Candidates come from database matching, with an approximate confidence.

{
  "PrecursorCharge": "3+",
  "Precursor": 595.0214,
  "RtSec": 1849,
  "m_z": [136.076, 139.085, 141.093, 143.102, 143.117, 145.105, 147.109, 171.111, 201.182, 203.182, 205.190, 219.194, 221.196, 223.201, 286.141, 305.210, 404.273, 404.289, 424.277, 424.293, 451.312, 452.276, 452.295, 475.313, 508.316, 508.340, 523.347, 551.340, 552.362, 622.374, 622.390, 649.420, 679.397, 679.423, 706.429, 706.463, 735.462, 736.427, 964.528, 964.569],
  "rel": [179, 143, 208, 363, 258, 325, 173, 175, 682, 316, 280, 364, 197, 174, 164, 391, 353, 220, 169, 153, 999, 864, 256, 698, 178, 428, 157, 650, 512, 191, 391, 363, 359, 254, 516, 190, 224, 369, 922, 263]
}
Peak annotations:
| m/z | ion |
|---|---|
| 451.312 | y1 +K[+304.2054] |
| 552.362 | y2 +T |
| 649.420 | y3 +P |
| 706.429 | y4 +G |
| 452.276 | b1 +[+304.2054]-F |
| 551.340 | b2 +V |
| 679.397 | b3 +Q |
| 736.427 | b4 +G |
| 964.528 | b6 +LD |
| 424.277 | a1 |
| 523.347 | a2 |
| 143.117 | int(GL-CO) |
| 171.111 | int(GL) |
| 305.210 | cleaved tag |
Best hit: [+304.2054]-FVQGLDIGPTK[+304.2054]
Probability correct: 99%
PTMs: an iTRAQ 8-plex tag on the N-terminus and an iTRAQ 8-plex tag on K11
Elemental formula: C68[13C]14H135N19[15N]2O22
Share of listed intensity explained: 48%
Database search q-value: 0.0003
From protein: VWFA domain-containing protein (ITGA2, A0ABI7XWL7)
Residues: 194-204

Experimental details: Sample organism: Felis catus. Experimental condition: time: 7 days post-infection. Digested with trypsin. Mass spectrometer used: TripleTOF 5600.